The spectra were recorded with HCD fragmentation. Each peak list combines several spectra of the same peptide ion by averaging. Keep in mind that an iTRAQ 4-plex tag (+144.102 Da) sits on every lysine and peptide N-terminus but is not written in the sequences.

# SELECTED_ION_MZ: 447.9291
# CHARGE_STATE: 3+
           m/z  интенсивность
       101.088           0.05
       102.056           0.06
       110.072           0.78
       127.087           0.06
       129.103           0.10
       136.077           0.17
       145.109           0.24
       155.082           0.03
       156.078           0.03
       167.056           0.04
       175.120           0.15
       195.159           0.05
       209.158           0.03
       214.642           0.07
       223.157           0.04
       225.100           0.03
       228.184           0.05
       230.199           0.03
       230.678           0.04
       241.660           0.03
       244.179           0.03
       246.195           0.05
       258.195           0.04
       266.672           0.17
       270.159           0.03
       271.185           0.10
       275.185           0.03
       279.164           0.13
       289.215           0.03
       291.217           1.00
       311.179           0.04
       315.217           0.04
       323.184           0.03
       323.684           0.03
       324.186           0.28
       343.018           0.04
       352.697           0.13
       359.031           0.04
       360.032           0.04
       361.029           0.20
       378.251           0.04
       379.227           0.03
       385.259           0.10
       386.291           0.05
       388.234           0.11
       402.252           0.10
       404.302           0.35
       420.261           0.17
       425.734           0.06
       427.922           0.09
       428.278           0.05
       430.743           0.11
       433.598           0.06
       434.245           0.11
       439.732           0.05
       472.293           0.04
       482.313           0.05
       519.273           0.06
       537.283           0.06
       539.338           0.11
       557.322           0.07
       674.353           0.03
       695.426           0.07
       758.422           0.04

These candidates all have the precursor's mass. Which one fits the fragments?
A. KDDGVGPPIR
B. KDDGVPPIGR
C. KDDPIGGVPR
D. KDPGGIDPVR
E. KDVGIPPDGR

Final answer: A, KDDGVGPPIR. Matched b and y fragment ions: 11 for A, 8 for B, 7 for C, 3 for D and 3 for E.

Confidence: very high, 99%
Peaks accounted for: 145.109 = whole tag, 175.120 = y1, 209.158 = b1 2+, 241.660 = y4 2+, 266.672 = b2 2+, 311.179 = internal GVGP, 324.186 = b3 2+, 352.697 = b4 2+, 385.259 = y3, 430.743 = b6 2+, 482.313 = y4, 539.338 = y5, 695.426 = y7